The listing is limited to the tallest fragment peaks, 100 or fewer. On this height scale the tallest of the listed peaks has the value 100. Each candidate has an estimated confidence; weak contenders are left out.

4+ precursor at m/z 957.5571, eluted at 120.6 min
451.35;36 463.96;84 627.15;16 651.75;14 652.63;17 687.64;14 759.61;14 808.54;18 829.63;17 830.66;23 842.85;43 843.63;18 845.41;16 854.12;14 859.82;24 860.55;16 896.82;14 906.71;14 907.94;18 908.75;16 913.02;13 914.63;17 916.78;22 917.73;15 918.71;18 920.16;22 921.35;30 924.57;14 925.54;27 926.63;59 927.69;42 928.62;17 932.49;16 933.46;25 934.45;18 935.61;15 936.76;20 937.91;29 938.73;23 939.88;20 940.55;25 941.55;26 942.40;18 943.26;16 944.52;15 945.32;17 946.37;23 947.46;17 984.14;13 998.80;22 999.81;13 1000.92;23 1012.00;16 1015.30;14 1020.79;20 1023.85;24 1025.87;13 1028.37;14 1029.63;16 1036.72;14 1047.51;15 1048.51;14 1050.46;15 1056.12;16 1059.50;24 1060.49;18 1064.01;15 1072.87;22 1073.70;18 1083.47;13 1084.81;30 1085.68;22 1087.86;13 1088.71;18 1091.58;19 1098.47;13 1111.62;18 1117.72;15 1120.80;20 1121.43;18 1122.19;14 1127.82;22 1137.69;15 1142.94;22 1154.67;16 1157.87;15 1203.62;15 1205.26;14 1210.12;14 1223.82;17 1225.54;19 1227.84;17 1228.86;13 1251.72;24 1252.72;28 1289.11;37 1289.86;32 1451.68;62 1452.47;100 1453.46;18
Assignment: (tmtpro)-LQAAATLTEVAN(deam)GIESLGVK(tmtpro)PDLPPPPSK(tmtpro)
Conf.: 0.80
Marked peaks: 451.35 -> y1; 463.96 -> y6^2; 759.61 -> b5; 829.63 -> y5; 842.85 -> y19^3 or y10^2; 860.55 -> b6; 926.63 -> y6; 927.69 -> y6 isotope; 1020.79 -> y14^2; 1072.87 -> b19^2; 1154.67 -> y8; 1203.62 -> b9; 1227.84 -> y18^2; 1251.72 -> y9; 1289.11 -> b20^2; 1451.68 -> b23^2

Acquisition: The biological source of the sample is Homo sapiens. Sample details: strain: HEK293T; material: cultured cells; extract: AHA-labelled newly synthesized proteins, streptavidin enrichment. Enzymatic digestion was performed using trypsin. Data were collected with CID fragmentation on Orbitrap Fusion Lumos. Fragments were measured at unit resolution, so match them within 0.5 m/z.